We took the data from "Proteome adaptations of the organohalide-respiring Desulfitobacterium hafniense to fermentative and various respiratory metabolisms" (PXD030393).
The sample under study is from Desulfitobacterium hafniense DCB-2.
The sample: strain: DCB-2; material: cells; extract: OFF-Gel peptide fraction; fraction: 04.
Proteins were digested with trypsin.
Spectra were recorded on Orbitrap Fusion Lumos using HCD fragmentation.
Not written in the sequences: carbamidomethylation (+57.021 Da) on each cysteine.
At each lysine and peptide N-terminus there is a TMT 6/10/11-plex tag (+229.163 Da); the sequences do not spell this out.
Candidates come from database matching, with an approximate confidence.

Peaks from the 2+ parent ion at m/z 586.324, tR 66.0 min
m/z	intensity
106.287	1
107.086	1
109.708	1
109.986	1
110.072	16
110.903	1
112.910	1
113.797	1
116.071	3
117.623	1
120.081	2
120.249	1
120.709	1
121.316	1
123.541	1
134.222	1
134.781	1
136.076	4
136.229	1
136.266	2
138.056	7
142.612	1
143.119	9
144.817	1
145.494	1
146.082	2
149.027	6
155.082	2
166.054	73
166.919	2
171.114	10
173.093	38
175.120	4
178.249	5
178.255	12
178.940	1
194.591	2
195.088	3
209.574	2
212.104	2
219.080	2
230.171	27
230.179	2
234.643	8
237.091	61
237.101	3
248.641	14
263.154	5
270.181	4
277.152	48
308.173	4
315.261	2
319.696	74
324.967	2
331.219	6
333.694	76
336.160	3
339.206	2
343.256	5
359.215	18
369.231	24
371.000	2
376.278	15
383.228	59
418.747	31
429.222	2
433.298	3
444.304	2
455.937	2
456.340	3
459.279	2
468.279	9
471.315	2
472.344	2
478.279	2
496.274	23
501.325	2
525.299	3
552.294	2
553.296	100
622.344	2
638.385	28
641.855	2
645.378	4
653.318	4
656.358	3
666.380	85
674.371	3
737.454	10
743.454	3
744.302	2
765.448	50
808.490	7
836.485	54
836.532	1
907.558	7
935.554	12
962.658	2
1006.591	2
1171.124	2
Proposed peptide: EHGIVAVAM[Oxidation] (confident)
Modifications: oxidation on M9
Theoretical neutral mass: 1170.6270 Da
Taxon: Desulfitobacterium hafniense
Precursor neutral mass: 1170.633 Da
Termini: one end was not made by the enzyme
Order taken from the database: none
Ions assigned:
y1: 166.054
y2: 237.091
y3: 336.160
b1: 359.215
b2: 496.274
b3: 553.296
b4: 666.380
b4^2: 333.694
b5: 765.448
b5^2: 383.228
b6: 836.485
b6^2: 418.747
b7: 935.554
b7^2: 468.279
b8: 1006.591
y2-CH4SO: 173.093
y2-H2O: 219.080
b7-H2O^2: 459.279
a1: 331.219
a3: 525.299
a4: 638.385
a5: 737.454
a6: 808.490
a7: 907.558
int(GI-CO): 143.119
int(GI): 171.114
int(HG): 195.088
int(GIV): 270.181
int(HGI): 308.173
imm(H): 110.072
cleaved tag: 230.171